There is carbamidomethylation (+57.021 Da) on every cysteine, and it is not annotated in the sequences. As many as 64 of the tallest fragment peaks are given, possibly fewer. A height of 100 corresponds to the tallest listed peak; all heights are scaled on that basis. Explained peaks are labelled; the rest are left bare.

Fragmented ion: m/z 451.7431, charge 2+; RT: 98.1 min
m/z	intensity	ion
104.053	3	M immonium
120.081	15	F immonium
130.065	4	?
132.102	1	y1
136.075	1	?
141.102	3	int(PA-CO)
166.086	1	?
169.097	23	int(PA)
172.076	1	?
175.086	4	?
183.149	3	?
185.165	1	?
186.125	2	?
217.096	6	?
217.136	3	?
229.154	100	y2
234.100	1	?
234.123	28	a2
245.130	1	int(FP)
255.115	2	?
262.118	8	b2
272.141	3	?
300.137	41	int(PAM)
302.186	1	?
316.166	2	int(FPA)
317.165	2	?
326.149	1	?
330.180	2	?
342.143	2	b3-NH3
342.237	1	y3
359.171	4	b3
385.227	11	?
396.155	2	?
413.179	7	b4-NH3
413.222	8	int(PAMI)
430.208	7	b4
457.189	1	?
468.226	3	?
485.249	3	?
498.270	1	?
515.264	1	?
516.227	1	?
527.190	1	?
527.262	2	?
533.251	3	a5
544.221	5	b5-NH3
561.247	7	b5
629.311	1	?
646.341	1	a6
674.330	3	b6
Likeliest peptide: NFPAMIPL
Certainty: almost certain
PTMs: none
Calculated monoisotopic mass: 901.4732 Da
Intensity explained: 80%
Cleavages seen: 6 of 7
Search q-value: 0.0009
From protein: Methylmalonate-semialdehyde/malonate-semialdehyde dehydrogenase [acylating], mitochondrial (ALDH6A1, Q02252)
Residues: 186-193
Observed mass: 901.472 Da

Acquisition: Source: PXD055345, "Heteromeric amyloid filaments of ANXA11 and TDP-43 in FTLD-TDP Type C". The sample was obtained from Homo sapiens. The protease here was chymotrypsin. Mass spectrometer Q Exactive Plus, fragmentation HCD.